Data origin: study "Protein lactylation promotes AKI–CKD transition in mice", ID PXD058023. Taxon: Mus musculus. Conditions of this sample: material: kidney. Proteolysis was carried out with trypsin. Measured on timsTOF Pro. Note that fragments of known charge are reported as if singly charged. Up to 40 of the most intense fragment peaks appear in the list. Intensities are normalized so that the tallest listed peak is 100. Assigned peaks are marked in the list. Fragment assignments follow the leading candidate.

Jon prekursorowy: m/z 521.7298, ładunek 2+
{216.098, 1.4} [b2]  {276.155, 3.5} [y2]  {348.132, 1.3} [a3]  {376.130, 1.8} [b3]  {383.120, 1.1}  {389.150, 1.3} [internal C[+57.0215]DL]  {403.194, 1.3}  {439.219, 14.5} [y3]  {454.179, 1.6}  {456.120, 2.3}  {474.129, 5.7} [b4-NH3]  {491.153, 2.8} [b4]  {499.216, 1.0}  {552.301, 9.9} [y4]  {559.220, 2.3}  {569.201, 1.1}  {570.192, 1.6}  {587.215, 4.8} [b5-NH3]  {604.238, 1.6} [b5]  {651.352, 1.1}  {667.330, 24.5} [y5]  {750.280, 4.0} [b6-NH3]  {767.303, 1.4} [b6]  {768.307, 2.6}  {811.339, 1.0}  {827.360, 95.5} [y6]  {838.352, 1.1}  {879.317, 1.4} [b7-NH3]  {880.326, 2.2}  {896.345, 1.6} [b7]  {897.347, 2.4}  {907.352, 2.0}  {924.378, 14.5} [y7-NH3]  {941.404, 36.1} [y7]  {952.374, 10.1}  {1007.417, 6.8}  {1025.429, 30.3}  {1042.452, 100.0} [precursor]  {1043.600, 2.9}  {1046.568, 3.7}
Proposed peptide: TNC[+57.0215]DLYEK
Estimated probability: 99%
Runners-up: n/a
Mods: carbamidomethylation on C3
Precursor mass error: +1.3 ppm
From protein: Albumin (Alb, P07724)
Location: 414-421
Precursor neutral mass: 1041.445 Da